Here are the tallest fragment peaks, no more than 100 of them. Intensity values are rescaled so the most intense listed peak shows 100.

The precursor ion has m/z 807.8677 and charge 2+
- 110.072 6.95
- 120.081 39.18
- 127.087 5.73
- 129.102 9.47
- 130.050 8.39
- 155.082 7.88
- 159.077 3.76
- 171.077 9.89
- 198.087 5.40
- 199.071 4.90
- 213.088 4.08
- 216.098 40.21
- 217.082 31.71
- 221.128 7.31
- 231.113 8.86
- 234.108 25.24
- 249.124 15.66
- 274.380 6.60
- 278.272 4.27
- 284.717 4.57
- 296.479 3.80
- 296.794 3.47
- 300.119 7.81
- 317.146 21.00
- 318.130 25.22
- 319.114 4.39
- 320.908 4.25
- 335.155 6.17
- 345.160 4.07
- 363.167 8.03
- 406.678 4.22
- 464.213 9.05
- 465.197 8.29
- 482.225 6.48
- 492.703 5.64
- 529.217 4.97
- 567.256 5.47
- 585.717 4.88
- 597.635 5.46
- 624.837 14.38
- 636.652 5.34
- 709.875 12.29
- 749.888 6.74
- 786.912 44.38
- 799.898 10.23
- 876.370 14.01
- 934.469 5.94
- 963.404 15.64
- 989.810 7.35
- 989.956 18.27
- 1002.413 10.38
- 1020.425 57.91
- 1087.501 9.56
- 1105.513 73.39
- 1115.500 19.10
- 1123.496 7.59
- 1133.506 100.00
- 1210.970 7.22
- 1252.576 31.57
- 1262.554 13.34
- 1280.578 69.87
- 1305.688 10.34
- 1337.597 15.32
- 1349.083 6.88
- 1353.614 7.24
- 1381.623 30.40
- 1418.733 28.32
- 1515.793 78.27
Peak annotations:
1133.506: b11
1105.513: a11
1280.578: b12
1020.425: b10
216.098: y2-H2O
120.081: imm. F
217.082: y2-NH3
1252.576: a12
1381.623: b13
234.108: y2
318.130: y3-NH3
317.146: y3-H2O
1115.500: b11-H2O
249.124: int FT
963.404: b9
876.370: b8
1262.554: b12-H2O
1002.413: b10-H2O
464.213: y4-H2O
231.113: int FT-H2O
465.197: y4-NH3
363.167: int FTN
221.128: int FT-CO
482.225: y4
335.155: y3
567.256: b11^2
213.088: b2-H2O
Peptide: ETESRGSESGIFTNT (90%)
Elemental formula: C65H103N19O29; Precursor error: +2.4 ppm; Share of listed intensity explained: 62%; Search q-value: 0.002; Taxon: Homo sapiens; Observed mass: 1613.721 Da; Order not shown by the fragments: E1-E8, N14-T15

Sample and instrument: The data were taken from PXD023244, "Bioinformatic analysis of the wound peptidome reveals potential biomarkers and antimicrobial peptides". This one is from Homo sapiens. There was no protease digestion in this experiment.